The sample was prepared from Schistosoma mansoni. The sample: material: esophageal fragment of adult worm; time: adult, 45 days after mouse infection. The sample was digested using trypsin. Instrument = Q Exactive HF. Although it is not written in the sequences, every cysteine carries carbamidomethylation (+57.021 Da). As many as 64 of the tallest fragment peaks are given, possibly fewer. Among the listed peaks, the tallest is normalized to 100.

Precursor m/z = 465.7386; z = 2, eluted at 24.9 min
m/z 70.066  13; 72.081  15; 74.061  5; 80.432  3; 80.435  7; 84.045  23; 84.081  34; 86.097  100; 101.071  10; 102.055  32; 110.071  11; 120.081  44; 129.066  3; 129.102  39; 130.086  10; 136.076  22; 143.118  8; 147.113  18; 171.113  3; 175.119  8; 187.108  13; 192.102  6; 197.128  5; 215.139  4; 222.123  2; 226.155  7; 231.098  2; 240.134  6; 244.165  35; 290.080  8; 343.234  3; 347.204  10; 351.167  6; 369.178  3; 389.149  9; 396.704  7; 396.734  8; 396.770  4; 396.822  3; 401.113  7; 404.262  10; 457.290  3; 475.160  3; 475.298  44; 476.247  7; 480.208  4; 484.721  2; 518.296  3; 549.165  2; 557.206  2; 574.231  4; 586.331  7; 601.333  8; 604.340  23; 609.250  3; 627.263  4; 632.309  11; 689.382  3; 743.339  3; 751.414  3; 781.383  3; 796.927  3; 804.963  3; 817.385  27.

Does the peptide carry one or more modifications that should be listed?
No, none to report.

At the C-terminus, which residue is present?
Lysine, symbol K.

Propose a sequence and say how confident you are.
{"LGQCEVPK": 0.99}

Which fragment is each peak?
70.066 Imm-P | 72.081 Imm-V | 84.045 Imm-E-H2O | 84.081 Imm-K-NH3 | 86.097 Imm-L/I | 101.071 Imm-Q | 102.055 Imm-E | 129.102 y1-H2O | 130.086 y1-NH3 | 143.118 a2 | 147.113 y1 | 171.113 b2 | 226.155 y2-H2O | 244.165 y2 | 343.234 y3 | 389.149 internal CEV | 475.160 internal GQCE | 632.309 y5 | 743.339 y6-NH3 | 817.385 y7

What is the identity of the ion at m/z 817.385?
The annotation at m/z 817.385 is y7, which stands for the last 7 residues (GQCEVPK), charge 1+.

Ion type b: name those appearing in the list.
b2.

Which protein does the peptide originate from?
Cell polarity protein (A0A5K4ELY6), residues 787 to 794 (other genes whose proteins hold it: 1).